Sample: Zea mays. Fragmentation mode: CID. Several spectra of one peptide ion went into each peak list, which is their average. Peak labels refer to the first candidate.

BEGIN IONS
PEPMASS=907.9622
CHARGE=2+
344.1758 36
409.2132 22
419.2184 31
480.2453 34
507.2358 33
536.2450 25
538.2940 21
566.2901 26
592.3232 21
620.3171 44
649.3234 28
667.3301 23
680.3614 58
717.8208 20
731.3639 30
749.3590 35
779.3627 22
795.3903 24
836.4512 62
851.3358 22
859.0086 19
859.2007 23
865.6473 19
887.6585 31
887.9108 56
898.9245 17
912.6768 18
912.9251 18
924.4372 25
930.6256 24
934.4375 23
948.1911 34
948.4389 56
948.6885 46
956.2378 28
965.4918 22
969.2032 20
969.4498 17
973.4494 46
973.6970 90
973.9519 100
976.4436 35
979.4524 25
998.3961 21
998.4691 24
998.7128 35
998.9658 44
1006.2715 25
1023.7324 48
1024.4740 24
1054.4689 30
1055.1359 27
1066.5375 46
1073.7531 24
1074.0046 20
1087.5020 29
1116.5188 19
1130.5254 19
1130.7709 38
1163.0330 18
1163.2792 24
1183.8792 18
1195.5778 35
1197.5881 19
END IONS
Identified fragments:
b3+	344.1758
y3+	409.2132
y4+	480.2453
b4+	507.2358
a5+	592.3232
b5+	620.3171
y6+	680.3614
b6+	749.3590
y8+	836.4512
y9+	965.4918
b8+	979.4524
y10+	1066.5375
y11+	1195.5778
Top candidate: TLEYLETEGVTVAAYR
Certainty: firm
PTMs: none
Molecular formula: C81H127N19O28
Calculated mass: 1813.9098 Da
Bonds covered: 9 of 15
Order not fixed by the main ion series: T1-E3, G9-V10, T11-V12, A14-R16